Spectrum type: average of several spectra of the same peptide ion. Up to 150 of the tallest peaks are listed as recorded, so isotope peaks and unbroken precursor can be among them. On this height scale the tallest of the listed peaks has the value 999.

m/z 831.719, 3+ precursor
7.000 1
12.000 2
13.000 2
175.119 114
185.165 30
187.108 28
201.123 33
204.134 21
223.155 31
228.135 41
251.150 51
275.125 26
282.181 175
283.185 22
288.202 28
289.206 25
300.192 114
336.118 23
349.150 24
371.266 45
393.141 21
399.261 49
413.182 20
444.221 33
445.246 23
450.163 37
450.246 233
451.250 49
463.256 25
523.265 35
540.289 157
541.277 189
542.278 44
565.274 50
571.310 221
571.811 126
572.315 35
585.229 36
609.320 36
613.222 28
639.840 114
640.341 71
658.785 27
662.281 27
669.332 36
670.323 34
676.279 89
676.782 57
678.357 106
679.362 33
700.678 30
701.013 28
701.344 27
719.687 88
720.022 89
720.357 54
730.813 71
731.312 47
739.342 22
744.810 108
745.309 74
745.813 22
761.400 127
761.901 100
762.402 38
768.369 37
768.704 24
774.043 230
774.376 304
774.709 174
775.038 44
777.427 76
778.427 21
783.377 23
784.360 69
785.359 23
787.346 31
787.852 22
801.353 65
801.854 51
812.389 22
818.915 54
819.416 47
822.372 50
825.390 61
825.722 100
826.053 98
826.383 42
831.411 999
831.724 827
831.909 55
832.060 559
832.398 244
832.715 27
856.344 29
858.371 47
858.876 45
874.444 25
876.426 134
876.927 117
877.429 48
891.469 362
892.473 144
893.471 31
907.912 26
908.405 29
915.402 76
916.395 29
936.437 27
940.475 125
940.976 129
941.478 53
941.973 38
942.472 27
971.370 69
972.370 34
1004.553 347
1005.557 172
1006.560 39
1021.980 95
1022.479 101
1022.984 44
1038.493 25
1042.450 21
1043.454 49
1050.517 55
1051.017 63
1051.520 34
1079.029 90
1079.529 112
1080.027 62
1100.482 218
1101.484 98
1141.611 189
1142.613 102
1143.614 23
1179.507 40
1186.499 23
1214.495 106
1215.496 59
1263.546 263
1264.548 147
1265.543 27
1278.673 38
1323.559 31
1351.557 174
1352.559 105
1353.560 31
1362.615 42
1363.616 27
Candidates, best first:
* GDYGGYKDDSGVHHLN(+0.98)VLDFQR: firm, 99%
Mods: deamidation on N16
Formula: C109H157N31O37
Calculated monoisotopic mass: 2492.1357 Da
Explained intensity: 33%
Marked peaks: 175.119 -> y1 | 336.118 -> b3 | 393.141 -> b4 | 450.163 -> b5 | 450.246 -> y3 | 451.250 -> y3 isotope | 565.274 -> y4 | 585.229 -> a6 | 613.222 -> b6 | 676.279 -> b13++ | 676.782 -> b13++ isotope | 678.357 -> y5 | 679.362 -> y5 isotope | 720.022 -> y19+++ | 720.357 -> y19+++ isotope | 744.810 -> b14++ | 745.309 -> b14++ isotope | 745.813 -> b14++ 2nd isotope | 774.376 -> y20+++ | 774.709 -> y20+++ isotope | 775.038 -> y20+++ 2nd isotope | 777.427 -> y6 | 778.427 -> y6 isotope | 801.353 -> b15++ | 801.854 -> b15++ isotope | 831.724 -> prec+++ | 832.060 -> prec+++ isotope | 832.398 -> prec+++ 2nd isotope | 856.344 -> b8 | 874.444 -> y7-H2O | 971.370 -> b9 | 972.370 -> b9 isotope | 1186.499 -> a12 | 1214.495 -> b12 | 1215.496 -> b12 isotope | 1323.559 -> a13 | 1351.557 -> b13 | 1352.559 -> b13 isotope | 1353.560 -> b13 2nd isotope

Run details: The sample was taken from Escherichia coli. Frag. method: HCD.